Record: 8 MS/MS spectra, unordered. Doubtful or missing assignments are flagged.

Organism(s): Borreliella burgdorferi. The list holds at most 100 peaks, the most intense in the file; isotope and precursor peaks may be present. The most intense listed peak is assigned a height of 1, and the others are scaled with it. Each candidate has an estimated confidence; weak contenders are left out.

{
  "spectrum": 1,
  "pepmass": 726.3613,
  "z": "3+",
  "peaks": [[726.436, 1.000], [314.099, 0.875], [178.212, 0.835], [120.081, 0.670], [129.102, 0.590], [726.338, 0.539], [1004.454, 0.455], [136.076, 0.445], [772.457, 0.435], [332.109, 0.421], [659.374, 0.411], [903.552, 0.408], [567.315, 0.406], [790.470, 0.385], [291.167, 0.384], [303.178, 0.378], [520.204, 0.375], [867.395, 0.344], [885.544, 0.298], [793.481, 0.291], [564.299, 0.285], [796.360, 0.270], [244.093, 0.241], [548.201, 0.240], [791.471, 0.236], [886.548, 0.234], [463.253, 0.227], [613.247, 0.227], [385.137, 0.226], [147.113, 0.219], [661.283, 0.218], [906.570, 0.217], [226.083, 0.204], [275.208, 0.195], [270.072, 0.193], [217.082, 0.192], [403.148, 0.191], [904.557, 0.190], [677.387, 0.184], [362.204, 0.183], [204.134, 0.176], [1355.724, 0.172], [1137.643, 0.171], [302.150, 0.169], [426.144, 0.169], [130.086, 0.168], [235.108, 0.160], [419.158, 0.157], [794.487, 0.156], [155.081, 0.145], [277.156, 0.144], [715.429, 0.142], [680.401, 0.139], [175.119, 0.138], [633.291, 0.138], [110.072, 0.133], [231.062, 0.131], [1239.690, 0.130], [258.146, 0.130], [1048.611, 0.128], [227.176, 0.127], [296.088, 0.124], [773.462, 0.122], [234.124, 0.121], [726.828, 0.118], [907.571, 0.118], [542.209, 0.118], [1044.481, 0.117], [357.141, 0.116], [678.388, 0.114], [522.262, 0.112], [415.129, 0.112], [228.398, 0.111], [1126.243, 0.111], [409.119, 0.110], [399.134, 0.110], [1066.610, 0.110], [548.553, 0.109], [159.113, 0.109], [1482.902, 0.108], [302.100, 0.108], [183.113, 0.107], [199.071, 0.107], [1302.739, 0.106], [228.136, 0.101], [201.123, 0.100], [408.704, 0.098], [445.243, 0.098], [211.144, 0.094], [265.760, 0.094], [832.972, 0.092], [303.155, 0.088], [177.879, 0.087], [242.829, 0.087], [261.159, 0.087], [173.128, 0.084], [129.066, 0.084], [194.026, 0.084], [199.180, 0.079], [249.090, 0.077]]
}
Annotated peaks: none made
Peptide call: no reliable match
Precursor neutral mass: 2176.062 Da

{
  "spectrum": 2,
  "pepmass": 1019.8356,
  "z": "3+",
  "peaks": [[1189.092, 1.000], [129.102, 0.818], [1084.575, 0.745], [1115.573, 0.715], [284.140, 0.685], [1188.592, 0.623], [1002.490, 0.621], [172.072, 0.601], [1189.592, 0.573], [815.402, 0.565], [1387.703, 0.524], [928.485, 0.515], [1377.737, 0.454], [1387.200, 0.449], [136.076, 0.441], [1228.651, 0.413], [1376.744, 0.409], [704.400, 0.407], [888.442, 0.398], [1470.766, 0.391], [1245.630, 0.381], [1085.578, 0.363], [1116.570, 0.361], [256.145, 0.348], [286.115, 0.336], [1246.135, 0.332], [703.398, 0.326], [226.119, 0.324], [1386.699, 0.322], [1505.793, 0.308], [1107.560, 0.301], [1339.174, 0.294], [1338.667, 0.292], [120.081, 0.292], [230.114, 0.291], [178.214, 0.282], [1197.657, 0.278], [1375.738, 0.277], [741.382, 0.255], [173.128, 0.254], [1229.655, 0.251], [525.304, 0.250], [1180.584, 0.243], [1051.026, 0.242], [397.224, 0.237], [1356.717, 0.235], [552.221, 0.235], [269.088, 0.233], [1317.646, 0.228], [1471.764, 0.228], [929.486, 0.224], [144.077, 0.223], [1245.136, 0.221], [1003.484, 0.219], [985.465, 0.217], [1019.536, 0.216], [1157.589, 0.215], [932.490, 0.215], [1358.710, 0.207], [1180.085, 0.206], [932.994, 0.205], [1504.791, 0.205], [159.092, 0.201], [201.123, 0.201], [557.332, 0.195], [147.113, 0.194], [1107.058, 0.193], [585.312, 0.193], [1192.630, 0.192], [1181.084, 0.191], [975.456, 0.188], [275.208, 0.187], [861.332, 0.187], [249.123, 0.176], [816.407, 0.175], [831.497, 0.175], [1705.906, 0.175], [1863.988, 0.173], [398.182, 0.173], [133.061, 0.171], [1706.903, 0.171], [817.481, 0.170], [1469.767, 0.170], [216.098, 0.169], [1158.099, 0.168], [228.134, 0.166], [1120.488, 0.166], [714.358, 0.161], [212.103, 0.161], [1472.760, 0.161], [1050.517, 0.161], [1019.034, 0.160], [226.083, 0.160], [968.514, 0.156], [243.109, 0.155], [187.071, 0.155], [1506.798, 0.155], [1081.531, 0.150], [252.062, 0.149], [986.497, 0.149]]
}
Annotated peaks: 120.081 [imm. F]; 129.102 [y1-H2O]; 136.076 [imm. Y]; 147.113 [y1]; 159.092 [imm. W]; 275.208 [y2]; 397.224 [internal PWI]; 525.304 [y4]; 741.382 [y6]; 888.442 [y7]; 985.465 [y8-NH3]; 1002.490 [y8]; 1003.484 [y8 13C]; 1050.517 [y17(2+)]; 1051.026 [y17(2+) 13C]; 1107.058 [y18(2+)]; 1107.560 [y18(2+) 13C]; 1115.573 [y9]; 1116.570 [y9 13C]; 1180.085 [y19-NH3(2+)]; 1180.584 [y19-NH3(2+) 13C]; 1181.084 [y19-NH3(2+) 13C2]; 1188.592 [y19(2+)]; 1189.092 [y19(2+) 13C]; 1189.592 [y19(2+) 13C2]; 1228.651 [y10]; 1229.655 [y10 13C]; 1245.136 [y20(2+)]; 1245.630 [y20(2+) 13C]; 1246.135 [y20(2+) 13C2]; 1356.717 [y11]; 1386.699 [y22(2+)]; 1387.200 [y22(2+) 13C]; 1387.703 [y22(2+) 13C2]; 1470.766 [y12]; 1471.764 [y12 13C]; 1472.760 [y12 13C2]
Peptide call: (+42.01)-QN(+0.98)PWIYLNEEEKNQILNFSESYKK (75%); or (+42.01)-Q(+0.98)NPWIYLNEEEKNQILNFSESYKK (15%)
Precursor neutral mass: 3056.485 Da

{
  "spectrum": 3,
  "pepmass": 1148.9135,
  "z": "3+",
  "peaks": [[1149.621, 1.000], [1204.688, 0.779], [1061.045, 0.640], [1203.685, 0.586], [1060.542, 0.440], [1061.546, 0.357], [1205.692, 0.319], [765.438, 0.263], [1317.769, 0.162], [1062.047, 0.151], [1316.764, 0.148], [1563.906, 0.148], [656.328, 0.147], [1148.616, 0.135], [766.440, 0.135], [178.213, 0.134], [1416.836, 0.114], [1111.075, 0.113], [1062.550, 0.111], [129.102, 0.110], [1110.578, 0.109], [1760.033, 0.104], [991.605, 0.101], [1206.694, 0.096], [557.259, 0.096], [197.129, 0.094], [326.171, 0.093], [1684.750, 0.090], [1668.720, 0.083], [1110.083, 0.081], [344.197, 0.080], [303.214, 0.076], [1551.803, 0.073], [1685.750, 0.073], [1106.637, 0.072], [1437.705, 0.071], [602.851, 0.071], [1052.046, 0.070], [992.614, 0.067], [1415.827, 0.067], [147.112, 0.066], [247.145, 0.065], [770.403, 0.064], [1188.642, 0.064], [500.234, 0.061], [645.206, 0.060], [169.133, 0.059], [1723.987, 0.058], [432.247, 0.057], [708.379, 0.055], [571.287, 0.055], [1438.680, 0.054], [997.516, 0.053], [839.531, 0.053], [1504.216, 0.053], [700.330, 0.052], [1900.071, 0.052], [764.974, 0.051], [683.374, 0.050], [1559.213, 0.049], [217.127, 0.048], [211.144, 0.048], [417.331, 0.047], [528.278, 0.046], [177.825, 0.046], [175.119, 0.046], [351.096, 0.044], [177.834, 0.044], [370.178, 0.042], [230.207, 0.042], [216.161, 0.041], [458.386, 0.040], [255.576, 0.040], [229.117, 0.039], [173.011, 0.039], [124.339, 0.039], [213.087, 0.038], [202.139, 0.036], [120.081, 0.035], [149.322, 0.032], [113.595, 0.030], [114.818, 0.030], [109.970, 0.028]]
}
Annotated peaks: none made
Peptide call: unknown
Precursor neutral mass: 3443.719 Da

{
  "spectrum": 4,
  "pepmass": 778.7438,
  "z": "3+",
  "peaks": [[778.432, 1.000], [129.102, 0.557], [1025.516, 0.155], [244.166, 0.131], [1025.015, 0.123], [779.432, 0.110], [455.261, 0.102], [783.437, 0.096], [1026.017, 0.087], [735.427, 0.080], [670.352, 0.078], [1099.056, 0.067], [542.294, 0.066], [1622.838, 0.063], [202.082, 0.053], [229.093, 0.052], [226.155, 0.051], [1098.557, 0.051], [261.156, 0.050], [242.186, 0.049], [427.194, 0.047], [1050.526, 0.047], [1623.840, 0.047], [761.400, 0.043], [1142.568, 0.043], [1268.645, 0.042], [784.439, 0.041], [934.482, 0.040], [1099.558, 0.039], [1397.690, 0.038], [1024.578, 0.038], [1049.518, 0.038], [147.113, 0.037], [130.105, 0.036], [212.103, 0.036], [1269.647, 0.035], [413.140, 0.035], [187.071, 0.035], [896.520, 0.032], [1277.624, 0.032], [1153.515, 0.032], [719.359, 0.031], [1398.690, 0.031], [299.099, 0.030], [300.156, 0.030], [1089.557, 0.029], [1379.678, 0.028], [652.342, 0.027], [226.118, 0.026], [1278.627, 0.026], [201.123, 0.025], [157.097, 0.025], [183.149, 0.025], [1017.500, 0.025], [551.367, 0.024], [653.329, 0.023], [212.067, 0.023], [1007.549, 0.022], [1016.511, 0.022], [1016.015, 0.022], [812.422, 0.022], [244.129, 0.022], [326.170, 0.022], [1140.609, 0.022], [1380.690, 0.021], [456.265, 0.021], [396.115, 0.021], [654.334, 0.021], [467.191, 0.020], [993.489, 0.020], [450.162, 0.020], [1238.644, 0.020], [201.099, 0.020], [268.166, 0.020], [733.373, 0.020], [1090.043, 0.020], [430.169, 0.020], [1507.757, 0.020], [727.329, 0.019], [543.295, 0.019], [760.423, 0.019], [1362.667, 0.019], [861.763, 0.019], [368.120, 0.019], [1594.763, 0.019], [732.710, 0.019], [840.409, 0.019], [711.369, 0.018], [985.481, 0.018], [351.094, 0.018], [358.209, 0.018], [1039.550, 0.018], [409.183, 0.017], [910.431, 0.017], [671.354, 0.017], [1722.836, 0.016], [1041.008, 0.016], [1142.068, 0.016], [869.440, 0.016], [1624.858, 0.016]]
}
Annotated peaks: none made
Peptide call: no reliable match
Precursor neutral mass: 2333.210 Da

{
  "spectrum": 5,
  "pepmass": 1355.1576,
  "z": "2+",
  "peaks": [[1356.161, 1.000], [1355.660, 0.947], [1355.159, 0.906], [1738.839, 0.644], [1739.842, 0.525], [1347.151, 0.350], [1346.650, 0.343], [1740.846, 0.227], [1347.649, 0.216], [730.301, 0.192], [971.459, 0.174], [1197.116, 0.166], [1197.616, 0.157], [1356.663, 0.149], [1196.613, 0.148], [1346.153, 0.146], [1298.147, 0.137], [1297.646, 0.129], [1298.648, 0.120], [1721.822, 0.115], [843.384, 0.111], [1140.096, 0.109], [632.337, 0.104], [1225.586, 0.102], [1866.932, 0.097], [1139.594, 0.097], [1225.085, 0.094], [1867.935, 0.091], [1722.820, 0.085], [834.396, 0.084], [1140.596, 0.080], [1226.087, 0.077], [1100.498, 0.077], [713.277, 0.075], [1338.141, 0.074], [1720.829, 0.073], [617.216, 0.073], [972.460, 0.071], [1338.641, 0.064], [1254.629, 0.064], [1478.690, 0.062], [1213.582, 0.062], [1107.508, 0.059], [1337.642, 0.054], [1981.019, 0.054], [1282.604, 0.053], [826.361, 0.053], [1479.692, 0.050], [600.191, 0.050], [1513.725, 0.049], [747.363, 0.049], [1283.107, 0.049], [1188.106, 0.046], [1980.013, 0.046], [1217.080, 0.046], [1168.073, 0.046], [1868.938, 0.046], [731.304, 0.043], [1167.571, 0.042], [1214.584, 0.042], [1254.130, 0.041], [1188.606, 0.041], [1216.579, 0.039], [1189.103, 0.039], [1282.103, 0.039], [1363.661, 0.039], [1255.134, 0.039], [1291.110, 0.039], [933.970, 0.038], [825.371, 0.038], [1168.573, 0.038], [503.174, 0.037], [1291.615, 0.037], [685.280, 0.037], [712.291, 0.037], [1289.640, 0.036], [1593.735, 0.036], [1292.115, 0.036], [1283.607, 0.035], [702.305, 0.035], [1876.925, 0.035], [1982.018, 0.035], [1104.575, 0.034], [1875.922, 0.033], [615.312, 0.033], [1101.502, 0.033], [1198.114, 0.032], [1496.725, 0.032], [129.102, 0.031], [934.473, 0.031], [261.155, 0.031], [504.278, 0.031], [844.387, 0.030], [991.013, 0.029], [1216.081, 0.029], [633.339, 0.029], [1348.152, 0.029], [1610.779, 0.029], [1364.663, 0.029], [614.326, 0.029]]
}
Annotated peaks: 129.102 [y1-H2O]; 261.155 [y2]; 503.174 [b5]; 504.278 [y4]; 600.191 [b6-NH3]; 614.326 [y5-H2O]; 615.312 [y5-NH3]; 617.216 [b6]; 632.337 [y5]; 633.339 [y5 13C]; 702.305 [a7]; 712.291 [b7-H2O]; 713.277 [b7-NH3]; 730.301 [b7]; 731.304 [b7 13C]; 747.363 [y6]; 825.371 [b8-H2O]; 826.361 [b8-NH3]; 834.396 [y7]; 843.384 [b8]; 844.387 [b8 13C]; 933.970 [y16(2+)]; 934.473 [y16(2+) 13C]; 1100.498 [y9]; 1101.502 [y9 13C]; 1139.594 [y20(2+)]; 1140.096 [y20(2+) 13C]; 1140.596 [y20(2+) 13C2]; 1167.571 [b21(2+)]; 1168.073 [b21(2+) 13C]; 1168.573 [b21(2+) 13C2]; 1188.106 [y21-H2O(2+)]; 1188.606 [y21-H2O(2+) 13C]; 1189.103 [y21-H2O(2+) 13C2]; 1213.582 [y10]; 1214.584 [y10 13C]; 1216.081 [b22-H2O(2+)]; 1216.579 [b22-H2O(2+) 13C]; 1217.080 [b22-H2O(2+) 13C2]; 1225.085 [b22(2+)]; 1225.586 [b22(2+) 13C]; 1226.087 [b22(2+) 13C2]; 1254.130 [y22(2+)]; 1254.629 [y22(2+) 13C]; 1255.134 [y22(2+) 13C2]; 1282.103 [b23(2+)]; 1282.604 [b23(2+) 13C]; 1283.107 [b23(2+) 13C2]; 1283.607 [b23(2+) 13C3]; 1297.646 [y23(2+)]; 1298.147 [y23(2+) 13C]; 1298.648 [y23(2+) 13C2]; 1346.153 [precursor-H2O(2+)]; 1346.650 [precursor-NH3(2+)]; 1347.151 [precursor-NH3(2+) 13C]; 1347.649 [precursor-NH3(2+) 13C2]; 1348.152 [precursor-NH3(2+) 13C3]; 1355.159 [precursor(2+)]; 1355.660 [precursor(2+) 13C]; 1356.161 [precursor(2+) 13C2]; 1356.663 [precursor(2+) 13C3]; 1496.725 [b14]; 1513.725 [y13]; 1721.822 [b16-NH3]; 1722.820 [b16-NH3 13C]; 1866.932 [y16]; 1867.935 [y16 13C]; 1868.938 [y16 13C2]; 1875.922 [b17]; 1876.925 [b17 13C]; 1980.013 [y17]; 1981.019 [y17 13C]; 1982.018 [y17 13C2]
Peptide call: DSNN(+0.98)ANILKPQSNVLEHSDQKDNK (65%); or DSN(+0.98)NANILKPQSNVLEHSDQKDNK (35%)
Precursor neutral mass: 2708.301 Da

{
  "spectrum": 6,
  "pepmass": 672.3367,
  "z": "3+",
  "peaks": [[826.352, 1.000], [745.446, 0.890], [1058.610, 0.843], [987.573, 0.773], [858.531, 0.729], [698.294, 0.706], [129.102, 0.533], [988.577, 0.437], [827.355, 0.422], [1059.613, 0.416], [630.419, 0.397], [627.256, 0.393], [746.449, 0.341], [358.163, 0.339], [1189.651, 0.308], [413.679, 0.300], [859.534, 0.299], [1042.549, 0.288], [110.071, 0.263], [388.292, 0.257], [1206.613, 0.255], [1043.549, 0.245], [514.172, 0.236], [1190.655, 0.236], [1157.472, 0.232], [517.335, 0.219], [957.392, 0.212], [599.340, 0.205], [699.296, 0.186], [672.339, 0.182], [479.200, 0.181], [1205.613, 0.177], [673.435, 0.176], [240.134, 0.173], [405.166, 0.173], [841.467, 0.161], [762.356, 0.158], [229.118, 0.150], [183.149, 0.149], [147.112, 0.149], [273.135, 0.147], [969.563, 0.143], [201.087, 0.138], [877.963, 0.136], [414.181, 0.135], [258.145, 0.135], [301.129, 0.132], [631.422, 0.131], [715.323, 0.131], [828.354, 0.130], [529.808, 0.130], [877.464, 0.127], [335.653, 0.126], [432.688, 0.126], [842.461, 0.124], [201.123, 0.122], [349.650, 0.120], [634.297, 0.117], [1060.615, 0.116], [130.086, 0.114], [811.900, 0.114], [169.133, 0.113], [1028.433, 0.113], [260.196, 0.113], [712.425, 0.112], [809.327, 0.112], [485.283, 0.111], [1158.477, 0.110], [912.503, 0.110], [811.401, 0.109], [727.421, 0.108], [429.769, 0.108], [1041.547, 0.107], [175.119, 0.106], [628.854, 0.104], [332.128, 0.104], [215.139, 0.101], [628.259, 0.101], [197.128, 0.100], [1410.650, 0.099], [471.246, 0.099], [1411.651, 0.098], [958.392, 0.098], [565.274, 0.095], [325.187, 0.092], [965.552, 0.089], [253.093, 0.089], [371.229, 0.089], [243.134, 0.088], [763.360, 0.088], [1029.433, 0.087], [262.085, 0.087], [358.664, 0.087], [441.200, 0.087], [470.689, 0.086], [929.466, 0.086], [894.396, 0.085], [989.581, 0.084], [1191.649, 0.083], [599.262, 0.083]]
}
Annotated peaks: 110.071 [imm. H]; 129.102 [y1-H2O]; 130.086 [y1-NH3]; 147.112 [y1]; 201.087 [internal AE]; 201.123 [internal DL-CO]; 215.139 [internal EI-CO]; 229.118 [internal DL]; 240.134 [internal EK-H2O]; 243.134 [internal EI]; 253.093 [internal HD]; 258.145 [internal EK]; 260.196 [y2]; 262.085 [b2]; 332.128 [internal MAE]; 349.650 [b6(2+)]; 358.163 [internal EID]; 371.229 [internal LEK]; 388.292 [y3]; 405.166 [b7-NH3(2+)]; 413.679 [b7(2+)]; 414.181 [b7(2+) 13C]; 429.769 [y7(2+)]; 470.689 [b8-NH3(2+)]; 471.246 [internal EIDL]; 479.200 [b8(2+)]; 485.283 [y8-H2O(2+)]; 514.172 [b4]; 517.335 [y4]; 529.808 [y9(2+)]; 599.262 [a5]; 627.256 [b5]; 628.259 [b5 13C]; 630.419 [y5]; 631.422 [y5 13C]; 634.297 [b6-CH4SO]; 672.339 [precursor(3+)]; 698.294 [b6]; 699.296 [b6 13C]; 745.446 [y6]; 746.449 [y6 13C]; 762.356 [b7-CH4SO]; 763.360 [b7-CH4SO 13C]; 809.327 [b7-NH3]; 826.352 [b7]; 827.355 [b7 13C]; 828.354 [b7 13C2]; 858.531 [y7]; 859.534 [y7 13C]; 877.464 [y15(2+)]; 877.963 [y15(2+) 13C]; 957.392 [b8]; 958.392 [b8 13C]; 969.563 [y8-H2O]; 987.573 [y8]; 988.577 [y8 13C]; 989.581 [y8 13C2]; 1028.433 [b9]; 1029.433 [b9 13C]; 1058.610 [y9]; 1059.613 [y9 13C]; 1060.615 [y9 13C2]; 1157.472 [b10]; 1158.477 [b10 13C]; 1189.651 [y10]; 1190.655 [y10 13C]; 1191.649 [y10 13C2]
Peptide call: NM(+15.99)HDLAQMAEIDLEKIK (99%)
Precursor neutral mass: 2013.988 Da

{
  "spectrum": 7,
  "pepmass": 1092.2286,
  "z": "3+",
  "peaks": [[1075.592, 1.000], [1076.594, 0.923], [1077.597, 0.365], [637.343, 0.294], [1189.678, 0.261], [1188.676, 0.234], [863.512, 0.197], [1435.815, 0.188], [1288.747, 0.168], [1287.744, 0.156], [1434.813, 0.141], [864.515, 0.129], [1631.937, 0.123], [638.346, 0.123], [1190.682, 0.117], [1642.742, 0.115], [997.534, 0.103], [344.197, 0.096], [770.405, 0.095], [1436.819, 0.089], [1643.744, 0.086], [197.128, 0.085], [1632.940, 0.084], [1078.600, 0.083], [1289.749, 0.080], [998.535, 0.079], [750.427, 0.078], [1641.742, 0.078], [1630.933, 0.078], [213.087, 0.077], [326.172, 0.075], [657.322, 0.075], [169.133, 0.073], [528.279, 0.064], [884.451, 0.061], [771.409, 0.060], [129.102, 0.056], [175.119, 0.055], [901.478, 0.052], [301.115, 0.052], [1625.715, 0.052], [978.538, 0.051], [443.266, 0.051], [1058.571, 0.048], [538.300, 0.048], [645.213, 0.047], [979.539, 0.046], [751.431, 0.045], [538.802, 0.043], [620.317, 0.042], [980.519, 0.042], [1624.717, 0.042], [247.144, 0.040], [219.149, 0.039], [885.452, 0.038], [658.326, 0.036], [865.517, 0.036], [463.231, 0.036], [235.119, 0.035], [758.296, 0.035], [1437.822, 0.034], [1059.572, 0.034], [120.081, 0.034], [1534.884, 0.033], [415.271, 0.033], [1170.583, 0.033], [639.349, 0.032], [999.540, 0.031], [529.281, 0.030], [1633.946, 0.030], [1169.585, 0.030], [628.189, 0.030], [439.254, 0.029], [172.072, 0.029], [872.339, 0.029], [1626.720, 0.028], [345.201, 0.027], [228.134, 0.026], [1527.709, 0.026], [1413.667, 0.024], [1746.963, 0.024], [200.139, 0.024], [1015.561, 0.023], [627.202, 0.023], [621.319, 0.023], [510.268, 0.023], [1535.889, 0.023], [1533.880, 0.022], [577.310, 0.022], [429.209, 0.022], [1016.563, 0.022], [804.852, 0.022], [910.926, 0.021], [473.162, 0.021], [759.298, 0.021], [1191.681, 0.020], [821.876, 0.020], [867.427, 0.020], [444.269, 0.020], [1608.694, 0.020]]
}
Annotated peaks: none made
Peptide call: no peptide assigned
Precursor neutral mass: 3273.664 Da

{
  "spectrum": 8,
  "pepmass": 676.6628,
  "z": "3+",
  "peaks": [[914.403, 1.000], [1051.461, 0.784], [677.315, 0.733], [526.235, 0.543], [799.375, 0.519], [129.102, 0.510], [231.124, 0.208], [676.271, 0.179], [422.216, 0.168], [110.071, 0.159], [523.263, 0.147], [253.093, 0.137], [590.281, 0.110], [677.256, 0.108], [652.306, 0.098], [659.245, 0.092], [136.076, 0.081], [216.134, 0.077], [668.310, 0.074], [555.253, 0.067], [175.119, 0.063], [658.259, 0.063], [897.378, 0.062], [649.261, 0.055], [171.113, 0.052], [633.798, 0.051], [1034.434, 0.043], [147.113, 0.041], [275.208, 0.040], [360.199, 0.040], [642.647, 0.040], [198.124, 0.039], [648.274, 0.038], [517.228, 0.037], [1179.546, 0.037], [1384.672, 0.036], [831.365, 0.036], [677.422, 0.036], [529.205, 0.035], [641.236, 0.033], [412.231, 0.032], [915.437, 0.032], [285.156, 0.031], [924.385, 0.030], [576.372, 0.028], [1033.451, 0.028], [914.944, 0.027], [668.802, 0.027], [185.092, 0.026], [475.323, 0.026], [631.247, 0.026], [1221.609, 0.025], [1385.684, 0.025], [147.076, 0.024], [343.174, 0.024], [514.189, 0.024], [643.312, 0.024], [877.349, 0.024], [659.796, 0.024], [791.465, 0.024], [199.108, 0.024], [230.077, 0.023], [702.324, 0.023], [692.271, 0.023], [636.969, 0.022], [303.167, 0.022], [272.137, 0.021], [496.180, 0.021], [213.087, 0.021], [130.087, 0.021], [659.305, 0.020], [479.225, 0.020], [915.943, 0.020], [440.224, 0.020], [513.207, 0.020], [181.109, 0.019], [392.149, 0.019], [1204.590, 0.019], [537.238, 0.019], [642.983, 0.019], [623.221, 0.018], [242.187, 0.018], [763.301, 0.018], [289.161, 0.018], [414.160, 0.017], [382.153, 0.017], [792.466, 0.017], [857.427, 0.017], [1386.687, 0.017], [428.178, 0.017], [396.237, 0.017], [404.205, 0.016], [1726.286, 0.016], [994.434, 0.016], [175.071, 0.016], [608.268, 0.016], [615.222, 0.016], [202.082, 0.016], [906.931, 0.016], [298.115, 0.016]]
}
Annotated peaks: none made
Peptide call: unknown
Precursor neutral mass: 2026.967 Da